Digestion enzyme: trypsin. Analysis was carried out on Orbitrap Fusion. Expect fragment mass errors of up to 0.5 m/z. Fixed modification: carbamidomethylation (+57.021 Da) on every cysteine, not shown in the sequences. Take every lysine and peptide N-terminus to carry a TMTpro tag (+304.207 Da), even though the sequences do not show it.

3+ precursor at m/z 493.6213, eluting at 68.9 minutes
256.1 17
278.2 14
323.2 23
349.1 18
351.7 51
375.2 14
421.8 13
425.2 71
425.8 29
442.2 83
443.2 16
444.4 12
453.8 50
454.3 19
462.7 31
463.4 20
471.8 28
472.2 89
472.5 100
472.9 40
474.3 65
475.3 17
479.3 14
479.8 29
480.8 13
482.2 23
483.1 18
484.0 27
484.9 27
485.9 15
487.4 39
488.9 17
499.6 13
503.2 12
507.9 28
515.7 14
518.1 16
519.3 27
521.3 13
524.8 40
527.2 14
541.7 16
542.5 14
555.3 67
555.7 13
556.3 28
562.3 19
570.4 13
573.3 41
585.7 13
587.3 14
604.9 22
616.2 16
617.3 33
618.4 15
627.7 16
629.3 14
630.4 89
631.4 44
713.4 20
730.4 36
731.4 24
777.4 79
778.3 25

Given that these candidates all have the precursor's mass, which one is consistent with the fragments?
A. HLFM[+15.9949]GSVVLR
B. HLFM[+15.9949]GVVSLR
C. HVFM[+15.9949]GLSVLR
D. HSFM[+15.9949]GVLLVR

Which one? B, HLFM[+15.9949]GVVSLR. For the b and y ions, the match counts are 12 for A, 14 for B, 7 for C and 3 for D.

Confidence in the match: firm, 99%
Peak assignments:
278.2,b2++ or y5-H2O++
351.7,b3++
375.2,y3
425.2,b4++
442.2,b1
443.2,b1 isotope
453.8,b5++
462.7,y8++
474.3,y4
475.3,y4 isotope
503.2,b6++
519.3,y9++
555.3,b2
573.3,y5
630.4,y6
631.4,y6 isotope
777.4,y7
778.3,y7 isotope